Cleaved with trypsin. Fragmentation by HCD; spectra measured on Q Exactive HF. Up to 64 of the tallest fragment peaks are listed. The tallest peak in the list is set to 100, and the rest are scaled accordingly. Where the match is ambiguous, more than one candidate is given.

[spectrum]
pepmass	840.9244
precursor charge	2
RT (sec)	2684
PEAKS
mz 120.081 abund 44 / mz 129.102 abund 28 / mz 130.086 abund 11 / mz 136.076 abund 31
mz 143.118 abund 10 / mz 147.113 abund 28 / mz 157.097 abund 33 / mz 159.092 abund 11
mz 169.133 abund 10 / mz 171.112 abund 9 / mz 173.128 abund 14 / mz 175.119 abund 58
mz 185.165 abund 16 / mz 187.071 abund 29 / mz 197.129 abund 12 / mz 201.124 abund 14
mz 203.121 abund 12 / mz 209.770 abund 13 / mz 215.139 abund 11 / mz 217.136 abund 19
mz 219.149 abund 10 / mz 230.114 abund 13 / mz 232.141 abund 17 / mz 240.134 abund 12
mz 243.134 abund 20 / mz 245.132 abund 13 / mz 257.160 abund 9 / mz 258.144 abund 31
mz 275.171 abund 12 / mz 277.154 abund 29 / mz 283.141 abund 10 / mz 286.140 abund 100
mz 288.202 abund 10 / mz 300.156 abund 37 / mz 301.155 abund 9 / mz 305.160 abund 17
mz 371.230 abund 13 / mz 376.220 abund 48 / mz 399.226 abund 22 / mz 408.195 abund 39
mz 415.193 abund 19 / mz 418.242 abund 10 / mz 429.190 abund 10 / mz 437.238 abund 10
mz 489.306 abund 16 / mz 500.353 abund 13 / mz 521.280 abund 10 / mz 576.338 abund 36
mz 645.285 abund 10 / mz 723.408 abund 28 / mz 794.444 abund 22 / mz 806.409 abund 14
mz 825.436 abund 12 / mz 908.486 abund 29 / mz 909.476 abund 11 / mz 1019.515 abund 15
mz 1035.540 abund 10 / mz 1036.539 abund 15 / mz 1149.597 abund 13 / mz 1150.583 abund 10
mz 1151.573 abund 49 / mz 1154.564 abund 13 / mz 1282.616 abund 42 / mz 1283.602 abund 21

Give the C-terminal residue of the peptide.
Lysine (K)

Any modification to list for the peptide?
Modifications to report: none.

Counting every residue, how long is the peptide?
The peptide has 15 residues.

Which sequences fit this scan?
VGELMDQNAFSLTQK
Conf.: 0.90

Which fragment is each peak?
120.08: immonium F
129.10: a_2
130.09: y_1-NH3
147.11: y_1
157.10: b_2
173.13: internal SL-CO
187.07: internal GE
197.13: internal LT-H2O
201.12: internal SL
215.14: internal LT
217.14: internal LM-CO
230.11: internal TQ
243.13: internal EL
245.13: internal LM
257.16: y_2-H2O
258.14: a_3
275.17: y_2
286.14: b_3
300.16: internal GEL
371.23: a_4
376.22: y_3
399.23: b_4
489.31: y_4
576.34: y_5
645.29: b_6
723.41: y_6
794.44: y_7
908.49: y_8
1019.52: y_9-NH3
1036.54: y_9
1151.57: y_10
1282.62: y_11

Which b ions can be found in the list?
b2, b3, b4 and b6.